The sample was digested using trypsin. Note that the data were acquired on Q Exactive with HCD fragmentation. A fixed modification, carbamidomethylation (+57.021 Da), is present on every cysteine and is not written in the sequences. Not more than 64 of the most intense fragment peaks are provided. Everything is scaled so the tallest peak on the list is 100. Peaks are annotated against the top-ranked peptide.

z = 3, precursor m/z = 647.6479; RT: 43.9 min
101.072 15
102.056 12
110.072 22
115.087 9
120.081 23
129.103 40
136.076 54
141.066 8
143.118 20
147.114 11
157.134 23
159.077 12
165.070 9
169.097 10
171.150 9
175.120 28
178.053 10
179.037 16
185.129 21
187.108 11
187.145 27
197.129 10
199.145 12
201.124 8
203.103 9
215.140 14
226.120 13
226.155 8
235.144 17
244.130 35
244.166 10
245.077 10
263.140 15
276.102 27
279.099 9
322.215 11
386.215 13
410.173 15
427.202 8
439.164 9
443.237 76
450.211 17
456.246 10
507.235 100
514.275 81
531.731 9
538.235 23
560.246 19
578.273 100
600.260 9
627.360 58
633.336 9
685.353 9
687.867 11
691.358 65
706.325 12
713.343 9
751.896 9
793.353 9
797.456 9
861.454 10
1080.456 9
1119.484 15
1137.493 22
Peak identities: {"175.120": "y1", "450.211": "y4", "507.235": "y5", "578.273": "y6", "691.358": "y7", "861.454": "y9", "263.140": "b2", "410.173": "b3", "538.235": "b4", "706.325": "b6", "793.353": "b7", "1137.493": "b11", "386.215": "y4-CH4SO", "443.237": "y5-CH4SO", "514.275": "y6-CH4SO", "627.360": "y7-CH4SO", "1119.484": "b11-H2O", "235.144": "a2", "276.102": "GAM[+15.9949] internal", "439.164": "YM[+15.9949]Q internal", "101.072": "Imm-Q", "102.056": "Imm-E", "136.076": "Imm-Y"}
Leading candidate: VYM[+15.9949]QPASEGTGIIAGGAM[+15.9949]R [confident, 99%]
PTMs: oxidation on M3 and oxidation on M18; Theoretical neutral mass: 1939.9132 Da; Error: +4.5 ppm; Explained intensity: 59%; Cleavages seen: 12 of 18; Order not fixed by the main ion series: V1-Y2, P5-A6, E8-T10, G16-M18